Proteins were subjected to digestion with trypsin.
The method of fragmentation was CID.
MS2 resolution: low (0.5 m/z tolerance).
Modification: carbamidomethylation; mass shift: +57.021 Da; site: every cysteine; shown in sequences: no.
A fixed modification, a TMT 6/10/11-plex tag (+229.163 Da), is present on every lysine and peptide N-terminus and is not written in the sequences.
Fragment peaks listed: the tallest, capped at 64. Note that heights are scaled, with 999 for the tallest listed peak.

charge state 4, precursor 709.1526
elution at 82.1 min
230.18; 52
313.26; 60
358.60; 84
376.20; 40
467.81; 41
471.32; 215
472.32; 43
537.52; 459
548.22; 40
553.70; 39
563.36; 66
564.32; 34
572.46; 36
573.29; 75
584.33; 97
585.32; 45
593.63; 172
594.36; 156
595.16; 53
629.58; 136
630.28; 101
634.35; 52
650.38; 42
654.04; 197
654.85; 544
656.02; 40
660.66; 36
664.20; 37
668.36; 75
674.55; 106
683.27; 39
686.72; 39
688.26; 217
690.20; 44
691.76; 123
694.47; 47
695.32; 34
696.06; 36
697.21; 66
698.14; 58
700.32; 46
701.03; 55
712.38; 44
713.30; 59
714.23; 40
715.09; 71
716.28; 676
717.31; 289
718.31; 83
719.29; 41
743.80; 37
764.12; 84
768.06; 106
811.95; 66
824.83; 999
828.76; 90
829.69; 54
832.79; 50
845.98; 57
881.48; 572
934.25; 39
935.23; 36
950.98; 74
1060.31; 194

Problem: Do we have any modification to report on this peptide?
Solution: No, there is none to report.

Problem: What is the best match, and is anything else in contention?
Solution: DFAPNCPLYVQILKPENK
Posterior probability: 99%

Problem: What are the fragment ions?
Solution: 376.20 [y1]; 537.52 [y5 2+]; 563.36 [b3]; 594.36 [y6 2+]; 716.28 [y4]; 717.31 [y4 13C]; 764.12 [y9 2+]; 768.06 [b11 2+]; 824.83 [b12 2+]

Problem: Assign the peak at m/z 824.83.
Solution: m/z 824.83: b12 2+, the first 12 residues (DFAPNCPLYVQI), charge 2+.

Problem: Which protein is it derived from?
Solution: Potassium channel subfamily T member 1 (Kcnt1, Q6ZPR4), residues 447 to 464; number of other genes with the same peptide: 1.

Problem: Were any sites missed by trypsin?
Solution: No missed cleavages.